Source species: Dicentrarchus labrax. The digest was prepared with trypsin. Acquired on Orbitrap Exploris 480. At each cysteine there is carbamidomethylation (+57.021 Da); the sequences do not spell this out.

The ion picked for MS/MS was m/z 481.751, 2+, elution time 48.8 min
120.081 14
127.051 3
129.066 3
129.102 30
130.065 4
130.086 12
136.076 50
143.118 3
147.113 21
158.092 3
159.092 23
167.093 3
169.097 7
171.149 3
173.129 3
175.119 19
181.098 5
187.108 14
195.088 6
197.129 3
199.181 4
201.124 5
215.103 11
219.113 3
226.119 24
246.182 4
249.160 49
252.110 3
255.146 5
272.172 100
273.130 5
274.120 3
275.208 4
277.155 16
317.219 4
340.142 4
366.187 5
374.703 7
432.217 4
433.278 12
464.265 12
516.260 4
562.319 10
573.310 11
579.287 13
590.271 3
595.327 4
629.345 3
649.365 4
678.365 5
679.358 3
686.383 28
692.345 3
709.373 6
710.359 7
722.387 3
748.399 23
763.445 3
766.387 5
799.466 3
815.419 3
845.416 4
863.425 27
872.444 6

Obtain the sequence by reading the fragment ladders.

The 2+ precursor ion, m/z 481.751, has neutral mass 961.487 Da.

y ladder (C-terminus first), start = water + proton (19.018):
y1 147.113: +128.095 = K
y2 275.208: +128.095 = K
y4 433.278: +158.070 = a gap (could be A + S, or G + T, in either order)
y5 562.319: +129.041 = E
y6 748.399: +186.080 = W
y7 863.425: +115.026 = D
Subtracting the last y ion from MH+: 99.07 = V

From these steps alone: VDWE(158.070 Da)KK.

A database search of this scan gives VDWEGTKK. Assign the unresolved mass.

- GT: calculated 158.069, observed 158.070
The whole peptide comes to 961.487 Da, against 961.487 measured.

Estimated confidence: 99%
Fragment annotation: {"y1": 147.113, "y2": 275.208, "y4": 433.278, "y5": 562.319, "y6": 748.399, "y6++": 374.703, "y7": 863.425, "y7++": 432.217, "b2": 215.103, "y1-H2O": 129.102, "y1-NH3": 130.086, "y6-NH3++": 366.187, "y7-H2O": 845.416, "a2": 187.108, "immonium W": 159.092}